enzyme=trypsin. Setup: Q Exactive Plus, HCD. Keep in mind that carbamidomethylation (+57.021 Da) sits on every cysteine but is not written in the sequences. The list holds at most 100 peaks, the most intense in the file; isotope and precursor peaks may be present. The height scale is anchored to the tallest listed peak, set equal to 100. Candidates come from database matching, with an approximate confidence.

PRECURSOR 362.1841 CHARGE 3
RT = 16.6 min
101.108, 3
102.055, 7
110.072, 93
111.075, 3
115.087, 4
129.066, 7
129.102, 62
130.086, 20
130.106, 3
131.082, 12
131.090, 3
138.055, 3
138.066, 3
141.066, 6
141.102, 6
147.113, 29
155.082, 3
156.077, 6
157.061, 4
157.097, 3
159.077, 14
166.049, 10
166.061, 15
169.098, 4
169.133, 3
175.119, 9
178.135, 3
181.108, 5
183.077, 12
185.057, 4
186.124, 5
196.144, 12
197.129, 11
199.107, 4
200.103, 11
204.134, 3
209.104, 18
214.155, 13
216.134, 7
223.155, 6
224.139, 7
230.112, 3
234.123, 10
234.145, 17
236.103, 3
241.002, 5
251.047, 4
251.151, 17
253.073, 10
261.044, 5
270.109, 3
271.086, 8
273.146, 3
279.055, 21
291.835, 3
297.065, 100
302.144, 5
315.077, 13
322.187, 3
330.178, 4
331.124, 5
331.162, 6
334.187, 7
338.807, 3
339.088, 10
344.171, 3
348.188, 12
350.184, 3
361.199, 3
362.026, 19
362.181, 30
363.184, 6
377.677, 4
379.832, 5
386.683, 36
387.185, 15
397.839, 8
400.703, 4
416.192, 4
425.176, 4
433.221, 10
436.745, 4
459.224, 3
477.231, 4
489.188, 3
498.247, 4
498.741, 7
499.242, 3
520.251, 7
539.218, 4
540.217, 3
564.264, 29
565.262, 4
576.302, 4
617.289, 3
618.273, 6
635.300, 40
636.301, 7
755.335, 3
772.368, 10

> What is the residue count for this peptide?
It contains 10 residues.

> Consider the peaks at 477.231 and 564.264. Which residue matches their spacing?
The observed gap, 87.033, agrees with the residue mass of serine (S), 87.032.

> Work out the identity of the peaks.
Imm-K at 101.11; Imm-E at 102.06; Imm-H at 110.07; Imm-H isotope at 111.08; y1-18 at 129.10; y1-17 at 130.09; y1-18 isotope at 130.11; y1-17 isotope at 131.09; y1 at 147.11; b2-17 at 183.08; b2 at 200.10; y2-18 at 216.13; y4-18(2+) at 230.11; y2 at 234.15; internal IHA at 322.19; y3-18 at 330.18; internal SEN at 331.12; y3-17 at 331.16; y3 at 348.19; p(3+) at 362.18; y7-18(2+) at 377.68; y7(2+) at 386.68; y7(2+) isotope at 387.19; internal HASE at 425.18; b4-17 at 433.22; y4-18 at 459.22; y4 at 477.23; y9-18(2+) at 498.25; y9-17(2+) at 498.74; y9-17(2+) isotope at 499.24; y5 at 564.26; y5 isotope at 565.26; y6-18 at 617.29; y6-17 at 618.27; y6 at 635.30; y6 isotope at 636.30; y7-17 at 755.34

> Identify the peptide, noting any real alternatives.
1. AQIHASENSK (confidence 99%)

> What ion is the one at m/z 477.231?
The ion at m/z 477.231 is y4, corresponding to the last 4 residues (ENSK), charge 1+.